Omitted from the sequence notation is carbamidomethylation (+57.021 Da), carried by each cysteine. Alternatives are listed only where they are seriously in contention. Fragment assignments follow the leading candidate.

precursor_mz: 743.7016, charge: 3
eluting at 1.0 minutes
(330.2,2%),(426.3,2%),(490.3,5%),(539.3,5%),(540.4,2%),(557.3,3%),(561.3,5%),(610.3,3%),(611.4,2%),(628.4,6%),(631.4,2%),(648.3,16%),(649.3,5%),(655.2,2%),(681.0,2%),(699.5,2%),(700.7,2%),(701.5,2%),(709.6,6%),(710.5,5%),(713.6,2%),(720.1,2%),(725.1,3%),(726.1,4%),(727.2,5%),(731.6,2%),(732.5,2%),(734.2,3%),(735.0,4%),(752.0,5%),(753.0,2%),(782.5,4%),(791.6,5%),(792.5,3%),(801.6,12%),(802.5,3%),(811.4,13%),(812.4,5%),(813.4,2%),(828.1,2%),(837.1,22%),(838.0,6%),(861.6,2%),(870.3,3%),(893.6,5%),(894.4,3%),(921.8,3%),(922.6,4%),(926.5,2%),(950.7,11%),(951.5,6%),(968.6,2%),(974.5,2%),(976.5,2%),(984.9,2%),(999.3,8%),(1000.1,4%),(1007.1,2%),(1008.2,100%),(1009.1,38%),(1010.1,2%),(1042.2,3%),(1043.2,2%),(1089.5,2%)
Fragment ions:
- y4, 490.3
- y5, 561.3
- y6, 648.3
- y7, 811.4
- y8, 974.5
- y9, 1089.5
- y13^2, 752.0
- y14^2, 801.6
- y15^2, 837.1
- y16^2, 893.6
- y18^2, 950.7
- y19^2, 1008.2
- b3, 330.2
- b6, 557.3
- b10, 968.6
- b15^2, 791.6
- b20^2, 1042.2
- y19-H2O^2, 999.3
- b6-H2O, 539.3
- b6-H2O iso1, 540.4
- y6 iso1, 649.3
- y7 iso1, 812.4
Assignment: TIDGGLAVK(me)VGDDYYSATQNK (confidence 0.80); TIDGGLAVKVGD(me)DYYSATQNK (confidence 0.05); something else (confidence 0.15)
The site of the modification is ambiguous.
Observed mass: 2228.083 Da

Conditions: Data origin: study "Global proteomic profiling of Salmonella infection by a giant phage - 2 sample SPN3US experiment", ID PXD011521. Proteins were subjected to digestion with trypsin. Mass spectrometer used: LTQ Orbitrap Velos. Fragment m/z values are accurate only to about 0.5.